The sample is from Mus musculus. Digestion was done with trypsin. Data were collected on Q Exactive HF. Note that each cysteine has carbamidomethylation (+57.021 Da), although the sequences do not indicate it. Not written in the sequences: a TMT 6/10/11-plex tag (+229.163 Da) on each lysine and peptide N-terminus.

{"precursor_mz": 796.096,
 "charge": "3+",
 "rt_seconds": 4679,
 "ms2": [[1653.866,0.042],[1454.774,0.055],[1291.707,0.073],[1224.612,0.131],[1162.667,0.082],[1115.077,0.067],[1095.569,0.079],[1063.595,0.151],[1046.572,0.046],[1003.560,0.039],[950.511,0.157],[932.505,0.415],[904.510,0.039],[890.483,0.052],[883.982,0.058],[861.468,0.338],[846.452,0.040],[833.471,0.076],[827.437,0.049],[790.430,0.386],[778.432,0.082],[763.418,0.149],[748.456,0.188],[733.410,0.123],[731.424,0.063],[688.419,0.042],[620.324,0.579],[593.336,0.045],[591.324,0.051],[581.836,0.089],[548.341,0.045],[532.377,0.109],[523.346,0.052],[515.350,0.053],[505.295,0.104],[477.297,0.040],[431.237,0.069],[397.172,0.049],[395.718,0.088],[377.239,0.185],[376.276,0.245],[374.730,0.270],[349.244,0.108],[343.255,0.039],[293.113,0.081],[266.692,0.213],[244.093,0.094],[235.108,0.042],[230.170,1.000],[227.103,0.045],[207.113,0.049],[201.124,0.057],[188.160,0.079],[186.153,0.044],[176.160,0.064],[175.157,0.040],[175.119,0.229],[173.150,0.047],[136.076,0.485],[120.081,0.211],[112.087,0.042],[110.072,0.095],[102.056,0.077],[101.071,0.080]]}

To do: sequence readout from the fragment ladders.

The precursor appears at m/z 796.096 with charge 3+; its neutral mass is 2385.266 Da.

y ladder from the C-terminus, baseline water + proton = 19.018:
y1 175.119: +156.101 = R
y2 532.377: +357.258 = K(+229.16)
y4 748.456: +216.079 = a gap that fits D + T, or E + S (order open)
y6 950.511: +202.055 = a gap that fits D + S (order open)
y7 1063.595: +113.084 = L/I
y8 1162.667: +99.072 = V
y9 1291.707: +129.040 = E
y10 1454.774: +163.067 = Y
y ion 1653.866: +199.092 = a gap that fits A + Q (order open)
Between the last y ion and the whole peptide (MH+): 732.41 = a gap (residues unknown)

For the b series, read from the N-terminus and start from a proton (1.007):
b1 377.239: +376.232 = F with the terminal +229.16
b2 505.295: +128.056 = Q
b3 620.324: +115.029 = D
b4 733.410: +113.086 = L/I
b5 790.430: +57.020 = G
b6 861.468: +71.038 = A
b7 932.505: +71.037 = A
b8 1095.569: +163.064 = Y
b9 1224.612: +129.043 = E

From these steps alone: FQDLGAAYEVL<gap 202.055><gap 216.079>KR. L stands for leucine or isoleucine, which have the same mass.

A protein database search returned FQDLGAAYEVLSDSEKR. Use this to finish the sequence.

The gap of 202.055 is SD, calculated 202.059.
The gap of 216.079 is SE, calculated 216.075.
Whole peptide: calculated 2385.258 Da, measured 2385.266.

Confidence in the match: 99%
Matched peaks: {"101.071": "immonium Q", "102.056": "immonium E", "112.087": "immonium R-NH3", "120.081": "immonium F", "136.076": "immonium Y", "175.119": "y1+", "201.124": "int(LS)", "207.113": "int(AY-CO)", "230.170": "intact tag", "235.108": "int(AY)", "244.093": "int(QD)", "266.692": "y2++", "293.113": "int(YE)", "349.244": "a1+", "374.730": "y4++", "377.239": "b1+", "505.295": "b2+", "515.350": "y2-NH3+", "532.377": "y2+", "581.836": "y8++", "620.324": "b3+", "731.424": "y4-NH3+", "733.410": "b4+", "748.456": "y4+", "790.430": "b5+", "827.437": "y13++", "833.471": "a6+", "846.452": "y5-NH3+", "861.468": "b6+", "883.982": "y14++", "904.510": "a7+", "932.505": "b7+", "950.511": "y6+", "1046.572": "y7-NH3+", "1063.595": "y7+", "1095.569": "b8+", "1162.667": "y8+", "1224.612": "b9+", "1291.707": "y9+", "1454.774": "y10+", "1653.866": "y13+"}